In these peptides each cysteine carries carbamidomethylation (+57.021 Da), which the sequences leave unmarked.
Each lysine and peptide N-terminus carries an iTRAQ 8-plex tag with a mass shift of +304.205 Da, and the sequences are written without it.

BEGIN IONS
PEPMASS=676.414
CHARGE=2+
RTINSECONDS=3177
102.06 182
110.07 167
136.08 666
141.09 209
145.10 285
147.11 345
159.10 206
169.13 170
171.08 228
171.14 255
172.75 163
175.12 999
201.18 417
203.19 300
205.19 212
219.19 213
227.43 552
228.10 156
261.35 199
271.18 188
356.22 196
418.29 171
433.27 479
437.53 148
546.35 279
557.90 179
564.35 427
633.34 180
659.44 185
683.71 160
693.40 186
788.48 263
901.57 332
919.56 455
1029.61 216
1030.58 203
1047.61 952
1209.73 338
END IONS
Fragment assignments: 175.12 -> y1, 564.35 -> y4, 693.40 -> y5, 919.56 -> y7, 433.27 -> b1, 546.35 -> b2, 659.44 -> b3, 788.48 -> b4, 901.57 -> b5, 271.18 -> y2-NH3, 1047.61 -> b6-NH3, 356.22 -> int(LLE), 102.06 -> E immonium, 136.08 -> Y immonium
Proposed sequence: QLLELYLR
Probability: 98%
Share of listed intensity explained: 51%; Cleavages seen: 6 of 7; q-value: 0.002

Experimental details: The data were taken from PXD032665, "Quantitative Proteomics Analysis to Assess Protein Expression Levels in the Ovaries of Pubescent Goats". Taxonomy: Capra hircus. Sample conditions: strain: Anhui white goat; material: ovary; itraq mix: prepubertal and pubertal ovaries. The protease here was trypsin. Source instrument: Q Exactive HF.